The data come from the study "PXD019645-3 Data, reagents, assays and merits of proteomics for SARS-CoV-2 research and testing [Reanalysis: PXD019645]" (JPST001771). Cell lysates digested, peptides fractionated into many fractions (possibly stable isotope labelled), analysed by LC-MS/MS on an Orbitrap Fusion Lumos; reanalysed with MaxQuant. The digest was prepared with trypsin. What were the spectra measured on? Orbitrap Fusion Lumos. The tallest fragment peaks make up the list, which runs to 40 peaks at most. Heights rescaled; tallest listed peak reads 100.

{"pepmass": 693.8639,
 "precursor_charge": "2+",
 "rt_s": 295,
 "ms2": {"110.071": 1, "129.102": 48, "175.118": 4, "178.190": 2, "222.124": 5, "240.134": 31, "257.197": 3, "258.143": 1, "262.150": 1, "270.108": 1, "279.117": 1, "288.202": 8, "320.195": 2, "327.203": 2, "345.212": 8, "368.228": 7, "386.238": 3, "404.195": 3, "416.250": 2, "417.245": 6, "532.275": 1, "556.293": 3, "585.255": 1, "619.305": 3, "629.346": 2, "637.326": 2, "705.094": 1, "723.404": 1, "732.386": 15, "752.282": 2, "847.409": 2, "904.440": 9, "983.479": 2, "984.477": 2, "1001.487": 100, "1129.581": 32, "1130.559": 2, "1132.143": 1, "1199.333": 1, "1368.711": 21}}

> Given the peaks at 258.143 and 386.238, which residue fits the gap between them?
For a gap of 128.095, the match is lysine (K), with residue mass 128.095.

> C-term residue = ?
R = arginine.

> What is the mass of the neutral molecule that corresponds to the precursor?
Computed: 1385.713 Da. Method: (m/z − 1.00728) × 2.

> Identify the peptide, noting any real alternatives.
EKKPGDLSDELR (prob. 0.99)

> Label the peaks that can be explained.
1001.49	y9+
1129.58	y10+
240.13	b2-H2O+
732.39	y6+
904.44	y8+
288.20	y2+
368.23	b3-H2O+
417.25	y3+
175.12	y1+
619.31	y5+
556.29	y10-H2O++
257.20	int. KK
386.24	b3+
629.35	y11++
984.48	y9-H2O+ isotope
983.48	y9-H2O+
847.41	y7+
637.33	b6-H2O+
270.11	int. PGD
532.28	y4+
258.14	b2+

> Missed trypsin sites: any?
1, namely after K2.